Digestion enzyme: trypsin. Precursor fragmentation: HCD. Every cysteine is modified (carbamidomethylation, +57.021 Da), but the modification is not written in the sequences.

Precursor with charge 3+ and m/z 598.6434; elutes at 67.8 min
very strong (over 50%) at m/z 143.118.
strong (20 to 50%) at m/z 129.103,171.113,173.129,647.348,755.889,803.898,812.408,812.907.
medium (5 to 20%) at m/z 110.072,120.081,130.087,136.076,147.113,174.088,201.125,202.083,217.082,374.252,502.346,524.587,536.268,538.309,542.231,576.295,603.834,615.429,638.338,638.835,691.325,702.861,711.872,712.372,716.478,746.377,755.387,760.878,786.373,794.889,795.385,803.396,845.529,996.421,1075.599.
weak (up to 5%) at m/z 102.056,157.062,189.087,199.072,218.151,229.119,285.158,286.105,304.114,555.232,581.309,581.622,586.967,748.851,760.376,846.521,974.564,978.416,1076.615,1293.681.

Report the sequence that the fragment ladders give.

The precursor's neutral mass is 1792.908 Da, given m/z 598.6434 and charge 3+.

Reading from the C-terminal end, the y series starts at water plus a proton (19.018):
y1 147.113: +128.095 = K
y2 218.151: +71.038 = A
y3 374.252: +156.101 = R
y4 502.346: +128.094 = K
y5 615.429: +113.083 = L/I
y6 716.478: +101.049 = T
y7 845.529: +129.051 = E
y8 974.564: +129.035 = E
y9 1075.599: +101.035 = T
y11 1293.681: +218.082 = perhaps A + M(+15.99), or M + S (order unknown)
MH+ - last y ion: 500.23 = a gap, not read here

b ladder as read from the N-terminus, with a proton (1.007) as the base:
b2 171.113: +170.106 = perhaps A + V, or G + L/I (order unknown)
b3 285.158: +114.045 = N

Between the cleavages of b 285.158 and y 1293.681, by the precursor mass: 216.08 = perhaps D + T, or E + S (order unknown)

Sequence with mass gaps: [170.106 Da]N[216.08 Da][218.082 Da]TEETLKRAK. L is written for L/I.

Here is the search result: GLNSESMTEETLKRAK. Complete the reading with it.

- GL: calculated 170.106, observed 170.106
- SE: calculated 216.075, observed 216.08
- SM: calculated 218.073, observed 218.082
Peptide mass: 1792.899 Da (calculated).

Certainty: almost certain, 99%
What each peak is: Imm-E (102.056), y1-H2O (129.103), y1-NH3 (130.087), a2 (143.118), y1 (147.113), b2 (171.113), internal-NS-CO (174.088), internal-SE-CO (189.087), internal-SE-H2O (199.072), y2-NH3 (201.125), internal-NS (202.083), internal-SE (217.082), y2 (218.151), b3 (285.158), internal-SES-H2O (286.105), internal-SES (304.114), y3 (374.252), y4 (502.346), y9²⁺ (538.309), y10²⁺ (603.834), y5 (615.429), y11-H2O²⁺ (638.338), y11-NH3²⁺ (638.835), y11²⁺ (647.348), y12-H2O²⁺ (702.861), y12²⁺ (711.872), y12²⁺ iso1 (712.372), y6 (716.478), y13-H2O²⁺ (746.377), y13²⁺ (755.387), y13²⁺ iso1 (755.889), y14-H2O²⁺ (803.396), y14-NH3²⁺ (803.898), y14²⁺ (812.408), y14²⁺ iso1 (812.907), y7 (845.529), y8 (974.564), y9 (1075.599), y11 (1293.681)